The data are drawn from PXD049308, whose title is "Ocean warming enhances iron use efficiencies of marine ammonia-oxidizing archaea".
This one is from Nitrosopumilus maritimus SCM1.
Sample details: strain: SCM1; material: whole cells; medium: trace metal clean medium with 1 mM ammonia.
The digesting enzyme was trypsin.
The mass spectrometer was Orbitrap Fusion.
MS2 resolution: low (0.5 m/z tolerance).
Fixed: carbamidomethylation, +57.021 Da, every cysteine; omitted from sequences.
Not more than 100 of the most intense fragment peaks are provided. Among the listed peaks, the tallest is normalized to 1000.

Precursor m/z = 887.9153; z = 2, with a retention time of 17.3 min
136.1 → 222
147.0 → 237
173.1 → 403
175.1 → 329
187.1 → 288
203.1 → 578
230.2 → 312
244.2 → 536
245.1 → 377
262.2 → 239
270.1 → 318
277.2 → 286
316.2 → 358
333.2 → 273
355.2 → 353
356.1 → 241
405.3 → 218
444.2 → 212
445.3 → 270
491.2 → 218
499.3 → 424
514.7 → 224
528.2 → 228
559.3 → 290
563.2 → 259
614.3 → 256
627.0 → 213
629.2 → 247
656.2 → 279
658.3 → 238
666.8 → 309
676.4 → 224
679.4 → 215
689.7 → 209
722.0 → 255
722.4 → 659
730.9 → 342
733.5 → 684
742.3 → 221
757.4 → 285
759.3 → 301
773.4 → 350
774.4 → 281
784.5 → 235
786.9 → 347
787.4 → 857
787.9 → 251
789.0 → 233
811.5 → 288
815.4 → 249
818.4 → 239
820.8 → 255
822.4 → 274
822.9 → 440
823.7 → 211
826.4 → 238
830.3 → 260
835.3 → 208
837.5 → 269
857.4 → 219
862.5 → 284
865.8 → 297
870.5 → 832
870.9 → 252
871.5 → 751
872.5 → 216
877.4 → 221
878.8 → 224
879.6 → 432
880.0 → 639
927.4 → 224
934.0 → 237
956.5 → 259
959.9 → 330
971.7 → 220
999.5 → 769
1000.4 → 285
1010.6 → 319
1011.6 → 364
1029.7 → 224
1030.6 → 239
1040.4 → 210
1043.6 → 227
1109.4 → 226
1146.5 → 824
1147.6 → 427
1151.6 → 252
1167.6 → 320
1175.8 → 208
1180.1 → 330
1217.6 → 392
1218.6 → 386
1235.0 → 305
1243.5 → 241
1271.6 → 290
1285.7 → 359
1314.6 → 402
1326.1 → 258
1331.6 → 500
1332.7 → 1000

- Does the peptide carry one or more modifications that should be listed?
  Negative.

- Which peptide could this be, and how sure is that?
  MALQNAFEHGGQTQDK
Posterior probability: 99%
Runners-up: none

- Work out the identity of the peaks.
  262.2: y2, 491.2: y4, 676.4: y6, 733.5: y7, 870.5: y8, 999.5: y9, 1146.5: y10, 1217.6: y11, 1331.6: y12, 786.9: y14^2+, 822.4: y15^2+, 203.1: b2, 316.2: b3, 444.2: b4, 759.3: b7-NH3, 175.1: a2, 878.8: precursor-H2O^2+, 1000.4: y9 13C, 1147.6: y10 13C

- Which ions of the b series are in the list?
  b2, b3 and b4.

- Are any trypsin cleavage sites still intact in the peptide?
  No.